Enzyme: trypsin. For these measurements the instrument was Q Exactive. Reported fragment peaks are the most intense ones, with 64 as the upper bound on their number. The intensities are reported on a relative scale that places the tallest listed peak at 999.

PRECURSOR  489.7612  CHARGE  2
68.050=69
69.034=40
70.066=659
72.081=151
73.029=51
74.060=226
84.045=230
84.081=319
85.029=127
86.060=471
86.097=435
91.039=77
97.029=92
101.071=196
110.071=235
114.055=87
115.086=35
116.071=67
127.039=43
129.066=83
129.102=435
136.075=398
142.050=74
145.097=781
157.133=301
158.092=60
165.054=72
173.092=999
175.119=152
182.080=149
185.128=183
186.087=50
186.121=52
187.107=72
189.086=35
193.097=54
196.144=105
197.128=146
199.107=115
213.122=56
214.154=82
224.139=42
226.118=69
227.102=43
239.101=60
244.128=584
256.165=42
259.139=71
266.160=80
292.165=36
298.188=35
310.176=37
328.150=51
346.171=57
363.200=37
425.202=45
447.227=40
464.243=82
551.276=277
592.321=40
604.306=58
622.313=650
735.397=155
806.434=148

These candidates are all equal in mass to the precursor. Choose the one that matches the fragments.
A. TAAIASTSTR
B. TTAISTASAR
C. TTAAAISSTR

Answer: A, TAAIASTSTR. Count of matched b and y ions: 9 for A, 1 for B and 2 for C.

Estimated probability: 99%
Peak annotations:
- 74.060: a1
- 86.097: imm L/I
- 145.097: a2
- 157.133: internal-AI-CO
- 158.092: y1-NH3
- 173.092: b2
- 175.119: y1
- 185.128: internal-AI
- 189.086: internal-ST
- 226.118: b3-H2O
- 244.128: b3
- 256.165: internal-AAI
- 259.139: y2-NH3
- 346.171: y3-NH3
- 363.200: y3
- 464.243: y4
- 551.276: y5
- 604.306: y6-H2O
- 622.313: y6
- 735.397: y7
- 806.434: y8